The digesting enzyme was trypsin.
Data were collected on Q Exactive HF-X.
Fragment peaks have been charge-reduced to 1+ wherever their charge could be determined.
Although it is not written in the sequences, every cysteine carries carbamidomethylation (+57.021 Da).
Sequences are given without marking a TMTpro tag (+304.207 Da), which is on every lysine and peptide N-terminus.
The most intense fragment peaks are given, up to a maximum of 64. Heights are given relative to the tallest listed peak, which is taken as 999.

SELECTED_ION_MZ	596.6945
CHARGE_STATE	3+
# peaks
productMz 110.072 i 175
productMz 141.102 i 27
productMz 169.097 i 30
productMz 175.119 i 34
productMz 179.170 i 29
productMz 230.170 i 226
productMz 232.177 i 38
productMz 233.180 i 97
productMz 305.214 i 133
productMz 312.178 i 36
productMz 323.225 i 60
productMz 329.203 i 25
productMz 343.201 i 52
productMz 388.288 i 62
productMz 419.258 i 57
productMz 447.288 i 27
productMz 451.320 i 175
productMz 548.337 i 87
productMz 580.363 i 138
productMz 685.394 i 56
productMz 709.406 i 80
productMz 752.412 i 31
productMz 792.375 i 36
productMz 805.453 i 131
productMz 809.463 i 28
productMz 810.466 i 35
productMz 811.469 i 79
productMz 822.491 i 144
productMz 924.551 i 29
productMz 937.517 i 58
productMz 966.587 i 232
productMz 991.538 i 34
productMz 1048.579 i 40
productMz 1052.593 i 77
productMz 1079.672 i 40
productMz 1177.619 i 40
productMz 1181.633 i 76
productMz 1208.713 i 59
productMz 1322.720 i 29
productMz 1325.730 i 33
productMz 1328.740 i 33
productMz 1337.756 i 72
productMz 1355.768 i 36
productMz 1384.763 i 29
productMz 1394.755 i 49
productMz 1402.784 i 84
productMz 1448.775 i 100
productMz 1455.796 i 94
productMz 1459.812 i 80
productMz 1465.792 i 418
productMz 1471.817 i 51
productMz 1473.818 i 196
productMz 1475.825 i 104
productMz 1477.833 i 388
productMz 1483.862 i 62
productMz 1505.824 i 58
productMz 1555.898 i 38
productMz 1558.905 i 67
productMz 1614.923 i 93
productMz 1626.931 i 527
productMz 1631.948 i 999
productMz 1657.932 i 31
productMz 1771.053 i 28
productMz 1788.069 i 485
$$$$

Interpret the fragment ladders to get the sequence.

A precursor at m/z 596.6945 with charge 3+ means a neutral mass of 1787.062 Da.

y series, C-terminal end first, starting from the mass of water plus a proton (19.018):
y1 451.320: +432.302 = K(+304.21)
y2 580.363: +129.043 = E
y3 709.406: +129.043 = E
y4 822.491: +113.085 = L/I
y5 937.517: +115.026 = D
Step from the last y ion to MH+: 850.55 = a gap consistent with K(+304.21) + N, after taking off the terminal +304.21

Stepping through the b ions from the N-terminus, beginning from a proton (1.007):
b1 419.258: +418.251 = N with the terminal +304.21
b3 966.587: +547.329 = a gap consistent with D + K(+304.21)
b4 1079.672: +113.085 = L/I
b5 1208.713: +129.041 = E
b6 1337.756: +129.043 = E
Mass difference, last b ion to MH+ minus H2O: 432.30 = K(+304.21)

Given the precursor mass, the b ion at 419.258 and the y ion at 937.517 break bonds that are 432.30 apart: K(+304.21)

The peptide assignment is NKDLEEK, for which the calculated mass is 1787.061 Da. These steps cannot tell L from I.

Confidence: almost certain, 99%
Peaks accounted for: 451.320 = y1 | 580.363 = y2 | 709.406 = y3 | 822.491 = y4 | 937.517 = y5 | 419.258 = b1 | 966.587 = b3 | 1079.672 = b4 | 1208.713 = b5 | 1337.756 = b6 | 1788.069 = parent | 305.214 = tag ion